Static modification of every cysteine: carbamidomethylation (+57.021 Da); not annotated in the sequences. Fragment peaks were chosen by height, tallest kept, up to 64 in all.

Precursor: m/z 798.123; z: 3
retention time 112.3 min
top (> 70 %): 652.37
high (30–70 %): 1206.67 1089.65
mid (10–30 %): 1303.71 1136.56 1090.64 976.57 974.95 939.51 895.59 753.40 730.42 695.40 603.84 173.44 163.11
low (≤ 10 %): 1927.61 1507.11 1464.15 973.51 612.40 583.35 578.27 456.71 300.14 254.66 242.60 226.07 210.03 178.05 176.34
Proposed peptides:
1. KPPMLQPLALPPGLSVHQALER - 90%
Elemental formula: C109H182N30O28S | Monoisotopic mass: 2391.3461 Da | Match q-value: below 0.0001 | Taxon: Homo sapiens | Precursor neutral mass: 2391.347 Da | Order not shown by the fragments: K1-Q6, P7-A9, P12-L14, S15-V16, H17-R22
Annotation: y11++ 603.84 | y12++ 652.37 | b6 695.40 | y6 753.40 | y8 939.51 | b9 976.57 | b10 1089.65 | y11 1206.67 | y12 1303.71

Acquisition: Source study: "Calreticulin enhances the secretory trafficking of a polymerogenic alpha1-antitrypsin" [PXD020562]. The specimen is from Homo sapiens. The sample: strain: Huh7.5; material: hepatoma cells; treatment: transfected with eYFP-ATZ; extract: GFP-Trap pull-down of eYFP-ATZ. Digestion of the proteins employed trypsin. Peptide fragmentation: HCD.